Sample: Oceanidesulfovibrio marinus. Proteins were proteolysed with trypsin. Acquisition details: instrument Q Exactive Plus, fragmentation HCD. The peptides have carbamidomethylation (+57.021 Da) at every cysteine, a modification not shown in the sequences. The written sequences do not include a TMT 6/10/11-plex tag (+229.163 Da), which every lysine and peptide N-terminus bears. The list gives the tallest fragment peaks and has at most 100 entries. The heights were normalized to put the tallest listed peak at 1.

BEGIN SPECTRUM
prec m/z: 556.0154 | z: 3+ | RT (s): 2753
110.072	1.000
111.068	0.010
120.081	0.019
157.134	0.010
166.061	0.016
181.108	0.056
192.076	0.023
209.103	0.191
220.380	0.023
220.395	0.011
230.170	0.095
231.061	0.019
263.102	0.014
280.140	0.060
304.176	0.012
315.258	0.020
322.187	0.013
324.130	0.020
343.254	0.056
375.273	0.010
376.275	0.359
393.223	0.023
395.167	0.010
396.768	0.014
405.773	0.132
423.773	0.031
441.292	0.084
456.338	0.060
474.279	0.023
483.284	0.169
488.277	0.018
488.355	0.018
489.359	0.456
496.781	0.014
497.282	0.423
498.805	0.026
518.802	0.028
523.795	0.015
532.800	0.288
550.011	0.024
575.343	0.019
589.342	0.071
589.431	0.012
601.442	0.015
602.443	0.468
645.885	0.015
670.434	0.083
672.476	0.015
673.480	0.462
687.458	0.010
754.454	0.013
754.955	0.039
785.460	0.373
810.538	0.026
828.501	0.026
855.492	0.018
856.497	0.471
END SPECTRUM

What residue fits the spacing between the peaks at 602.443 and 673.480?
Taking the difference yields 71.037, in agreement with alanine (A), residue mass 71.037.

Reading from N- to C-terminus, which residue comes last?
K, lysine.

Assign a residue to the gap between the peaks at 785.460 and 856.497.
Spacing 71.037 -> alanine (A), residue mass 71.037.

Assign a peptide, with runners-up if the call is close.
LLVDDAHALLK
ID confidence: 99%

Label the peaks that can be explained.
y1 +K at 376.275, y2 +L at 489.359, y3 +L at 602.443, y4 +A at 673.480, y5 +H at 810.538, y5^2 at 405.773, y6^2 +A at 441.292, y7^2 +D at 498.805, b1 +L at 343.254, b2 +L at 456.338, b4 +VD at 670.434, b5 +D at 785.460, b6 +A at 856.497, b7^2 +H at 497.282, b8^2 +A at 532.800, b9^2 +L at 589.342, b10^2 +L at 645.885, b7-H2O^2 at 488.277, b8-H2O^2 at 523.795, a1 at 315.258, a6 at 828.501, precursor-H2O^3 at 550.011, int. AH-CO at 181.108, int. AH at 209.103, int. DD at 231.061, int. AHA at 280.140, int. HAL at 322.187, int. DAH at 324.130, int. AHAL at 393.223, int. DAHA at 395.167, imm. H at 110.072, cleaved tag at 230.170

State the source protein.
DUF883 domain-containing protein (E8L03_04145, A0ABX6NC45), residues 47 to 57.

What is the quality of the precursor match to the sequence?
The theoretical m/z is 556.0150, which gives an error of +0.8 ppm.

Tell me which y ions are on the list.
y1, y2, y3, y4, y5, y6 and y7.

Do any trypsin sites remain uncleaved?
Count: 0.